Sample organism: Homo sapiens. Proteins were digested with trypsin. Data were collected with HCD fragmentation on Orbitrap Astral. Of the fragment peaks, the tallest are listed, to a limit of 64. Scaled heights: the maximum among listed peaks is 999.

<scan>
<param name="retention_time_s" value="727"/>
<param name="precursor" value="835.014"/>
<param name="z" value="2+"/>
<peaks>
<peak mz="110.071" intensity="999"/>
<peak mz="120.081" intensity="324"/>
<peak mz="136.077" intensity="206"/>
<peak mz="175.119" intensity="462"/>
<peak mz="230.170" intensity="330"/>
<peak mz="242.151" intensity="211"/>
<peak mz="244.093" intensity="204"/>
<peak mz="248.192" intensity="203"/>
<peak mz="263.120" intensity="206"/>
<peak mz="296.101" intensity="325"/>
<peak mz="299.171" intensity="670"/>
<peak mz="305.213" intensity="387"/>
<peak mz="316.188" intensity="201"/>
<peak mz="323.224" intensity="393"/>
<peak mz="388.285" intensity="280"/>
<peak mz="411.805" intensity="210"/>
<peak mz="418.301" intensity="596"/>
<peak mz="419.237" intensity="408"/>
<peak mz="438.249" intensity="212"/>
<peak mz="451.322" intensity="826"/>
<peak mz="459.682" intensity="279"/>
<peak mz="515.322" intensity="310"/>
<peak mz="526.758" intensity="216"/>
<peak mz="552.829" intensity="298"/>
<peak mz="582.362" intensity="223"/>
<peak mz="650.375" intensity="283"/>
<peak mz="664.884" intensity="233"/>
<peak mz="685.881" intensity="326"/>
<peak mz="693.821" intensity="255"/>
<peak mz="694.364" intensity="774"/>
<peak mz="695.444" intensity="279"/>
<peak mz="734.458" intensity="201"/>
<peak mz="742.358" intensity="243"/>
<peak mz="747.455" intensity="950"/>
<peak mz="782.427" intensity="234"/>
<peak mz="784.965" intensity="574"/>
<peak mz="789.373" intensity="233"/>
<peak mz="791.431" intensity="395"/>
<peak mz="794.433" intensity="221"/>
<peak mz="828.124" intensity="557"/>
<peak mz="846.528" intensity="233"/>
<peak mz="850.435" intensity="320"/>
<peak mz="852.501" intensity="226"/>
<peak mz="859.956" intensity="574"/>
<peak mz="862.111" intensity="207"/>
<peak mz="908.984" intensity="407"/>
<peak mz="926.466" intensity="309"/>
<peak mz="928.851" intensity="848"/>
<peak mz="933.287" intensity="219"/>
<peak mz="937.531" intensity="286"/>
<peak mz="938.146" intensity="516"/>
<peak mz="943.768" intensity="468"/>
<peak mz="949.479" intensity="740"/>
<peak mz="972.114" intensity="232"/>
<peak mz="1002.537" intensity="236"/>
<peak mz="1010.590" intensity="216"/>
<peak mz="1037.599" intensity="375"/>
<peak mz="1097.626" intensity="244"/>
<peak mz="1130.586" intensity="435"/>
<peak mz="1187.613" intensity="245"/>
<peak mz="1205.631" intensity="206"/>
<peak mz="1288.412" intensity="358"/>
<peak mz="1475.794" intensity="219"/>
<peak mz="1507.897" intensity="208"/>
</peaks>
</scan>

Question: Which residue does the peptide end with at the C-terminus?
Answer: Lysine, K.

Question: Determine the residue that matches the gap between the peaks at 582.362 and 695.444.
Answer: Observed 113.082, residue mass 113.084, matched to leucine or isoleucine (L/I).

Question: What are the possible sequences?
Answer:
1) [+304.2071]-LLTDVQLMK[+304.2071]	0.99

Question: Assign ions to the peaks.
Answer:
305.213  whole tag
418.301  b1+
451.322  y1+
582.362  y2+
695.444  y3+
747.455  b4+
846.528  b5+
1037.599  y6+

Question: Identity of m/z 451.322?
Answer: The peak at m/z 451.322 belongs to y1+, i.e. the last residue (K), charge 1+.

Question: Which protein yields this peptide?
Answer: Heat shock factor protein 1 (HSF1, Q00613), residues 140 to 148.

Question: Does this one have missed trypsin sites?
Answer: No, none.